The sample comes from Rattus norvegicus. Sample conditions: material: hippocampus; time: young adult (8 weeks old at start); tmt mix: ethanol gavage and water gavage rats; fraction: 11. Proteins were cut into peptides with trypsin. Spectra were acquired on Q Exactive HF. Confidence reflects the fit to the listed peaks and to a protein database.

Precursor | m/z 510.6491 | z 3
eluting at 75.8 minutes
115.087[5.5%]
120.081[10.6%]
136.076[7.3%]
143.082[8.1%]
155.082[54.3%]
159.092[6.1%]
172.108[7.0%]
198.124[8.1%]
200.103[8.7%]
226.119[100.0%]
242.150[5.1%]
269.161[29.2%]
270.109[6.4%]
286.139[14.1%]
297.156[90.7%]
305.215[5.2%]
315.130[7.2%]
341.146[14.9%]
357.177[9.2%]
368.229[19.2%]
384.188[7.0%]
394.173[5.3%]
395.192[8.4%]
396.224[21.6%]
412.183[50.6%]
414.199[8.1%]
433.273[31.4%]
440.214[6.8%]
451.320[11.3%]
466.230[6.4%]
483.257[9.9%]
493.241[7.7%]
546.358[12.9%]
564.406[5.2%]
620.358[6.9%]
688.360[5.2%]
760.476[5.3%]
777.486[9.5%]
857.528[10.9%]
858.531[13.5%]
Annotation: 433.273 b1, 546.358 b2, 305.215 tag ion
Putative peptide: [+304.2071]-QLQVDLQILR, probability 0.35 or [+304.2071]-QIQPSISLALR, probability 0.25
More than one peptide fits the precursor and some of the fragments.